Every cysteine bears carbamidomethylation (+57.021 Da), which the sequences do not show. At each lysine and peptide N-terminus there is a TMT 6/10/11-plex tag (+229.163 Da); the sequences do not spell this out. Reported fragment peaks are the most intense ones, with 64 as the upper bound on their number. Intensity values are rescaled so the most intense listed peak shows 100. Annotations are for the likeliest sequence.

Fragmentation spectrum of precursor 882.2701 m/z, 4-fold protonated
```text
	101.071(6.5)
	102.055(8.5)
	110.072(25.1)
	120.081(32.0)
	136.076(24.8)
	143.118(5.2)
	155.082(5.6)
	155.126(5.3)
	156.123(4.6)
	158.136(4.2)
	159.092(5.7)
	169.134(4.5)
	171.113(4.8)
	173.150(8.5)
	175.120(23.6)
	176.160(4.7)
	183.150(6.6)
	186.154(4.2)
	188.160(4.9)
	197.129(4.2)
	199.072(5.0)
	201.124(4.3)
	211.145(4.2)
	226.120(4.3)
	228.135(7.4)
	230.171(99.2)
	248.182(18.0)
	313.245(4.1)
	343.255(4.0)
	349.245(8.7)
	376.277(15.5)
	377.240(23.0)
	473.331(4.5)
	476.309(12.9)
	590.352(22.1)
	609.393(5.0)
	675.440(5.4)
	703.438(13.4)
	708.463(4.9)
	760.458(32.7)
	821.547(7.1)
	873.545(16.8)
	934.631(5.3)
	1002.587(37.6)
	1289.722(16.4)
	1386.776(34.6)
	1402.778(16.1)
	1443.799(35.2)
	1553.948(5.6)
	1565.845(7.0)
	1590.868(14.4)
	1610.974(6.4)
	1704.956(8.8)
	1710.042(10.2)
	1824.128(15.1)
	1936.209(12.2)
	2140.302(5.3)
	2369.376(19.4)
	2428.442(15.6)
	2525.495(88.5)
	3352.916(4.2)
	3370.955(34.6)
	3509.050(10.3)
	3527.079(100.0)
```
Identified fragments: 175.120: y1 +R, 1289.722: y10, 1386.776: y11 +P, 1443.799: y12 +G, 1590.868: y13 +F, 377.240: b1 +F, 476.309: b2 +V, 590.352: b3 +N, 703.438: b4 +L, 760.458: b5 +G, 873.545: b6 +I, 1002.587: b7 +E, 1553.948: b10 +PPK, 1610.974: b11 +G, 1710.042: b12 +V, 1936.209: b14 +LL, 2140.302: b16 +FG, 349.245: a1, 675.440: a4, 609.393: int(PPKG), 708.463: int(PPKGV), 821.547: int(PPKGVL), 102.055: imm. E, 120.081: imm. F, 230.171: whole tag
Peptide matches: {"FVNLGIEPPKGVLLFGPPGTGKTLCAR": "secure, 99%"}
Precursor mass error: -0.0 ppm
Explained intensity: 48%
Backbone bonds with an ion: 15 of 26
From protein: 26S proteasome regulatory subunit 7 (PSMC2, P35998)
Residues: 201-227
Taxon: Homo sapiens
Measured neutral mass: 3525.051 Da

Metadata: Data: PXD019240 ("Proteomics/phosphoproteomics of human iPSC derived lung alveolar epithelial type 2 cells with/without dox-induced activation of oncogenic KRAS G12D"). The sample originates from Homo sapiens. Sample details: strain: iPSC line with NKX2-1 GFP and SFTPC tdTomato reporters; material: iPSC-derived alveolar epithelial type 2 cells; genotype: doxycycline-inducible KRAS G12D in AAVS1; extract: whole proteome; tmt mix: doxycycline vs vehicle. Digestion: trypsin. Instrument = Q Exactive HF-X. Multiply charged fragments may be listed at their singly charged m/z, since the data were charge-deconvoluted.